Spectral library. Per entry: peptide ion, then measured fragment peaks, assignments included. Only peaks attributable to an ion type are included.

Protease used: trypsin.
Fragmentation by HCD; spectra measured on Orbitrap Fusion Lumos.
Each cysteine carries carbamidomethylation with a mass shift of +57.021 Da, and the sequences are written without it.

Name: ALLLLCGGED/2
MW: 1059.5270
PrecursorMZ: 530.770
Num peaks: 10
102.055 15 imm E
134.044 49 y1+
157.133 54 a2+
185.128 36 b2+
244.094 20 internal-GGE
245.076 28 y2-H2O+
298.212 100 b3+
404.123 38 internal-CGGE
411.296 46 b4+
537.157 36 y5+
Conf.: 99%